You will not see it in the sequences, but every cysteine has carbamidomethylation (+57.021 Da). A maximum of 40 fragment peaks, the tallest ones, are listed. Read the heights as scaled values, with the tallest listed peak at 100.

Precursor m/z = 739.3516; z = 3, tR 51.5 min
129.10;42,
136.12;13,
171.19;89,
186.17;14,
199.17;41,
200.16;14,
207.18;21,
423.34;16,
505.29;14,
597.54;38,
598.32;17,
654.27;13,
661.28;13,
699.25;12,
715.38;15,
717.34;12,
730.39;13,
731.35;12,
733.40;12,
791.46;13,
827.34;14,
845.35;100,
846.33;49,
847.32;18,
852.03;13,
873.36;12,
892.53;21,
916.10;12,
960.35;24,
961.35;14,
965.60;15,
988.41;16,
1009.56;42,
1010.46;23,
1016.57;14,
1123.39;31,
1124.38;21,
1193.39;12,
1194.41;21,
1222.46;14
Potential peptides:
1. VVSFSDSNGTVYDPSGVDKDK (99%)
PTMs: none
Theoretical neutral mass: 2215.0281 Da
Share of listed intensity explained: 65%
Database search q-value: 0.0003
Order not shown by the fragments: S3-F4, S5-D6, S7-T10, P14-S15, G16-V17, D18-K21
Matched peaks: 845.35 -> y8, 171.19 -> a2, 846.33 -> y8 M+1, 129.10 -> y1-H2O, 1009.56 -> y19 2+, 199.17 -> b2, 1123.39 -> y10, 960.35 -> y9, 1124.38 -> y10 M+1, 892.53 -> y17 2+, 423.34 -> y8 2+, 961.35 -> y9 M+1, 505.29 -> y4, 1222.46 -> y11, 827.34 -> y8-H2O, 791.46 -> y15 2+, 136.12 -> imm Y, 661.28 -> y6, 730.39 -> y7-H2O, 733.40 -> precursor-H2O 3+

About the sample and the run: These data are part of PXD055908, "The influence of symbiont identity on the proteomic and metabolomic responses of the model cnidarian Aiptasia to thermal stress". Species of origin: Exaiptasia diaphana. The sample: material: host tissue fraction (symbionts removed). The proteins underwent trypsin digestion. Mass spectrometer: Orbitrap Fusion Lumos. Fragmentation method: HCD. MS2 resolution: low (0.5 m/z tolerance).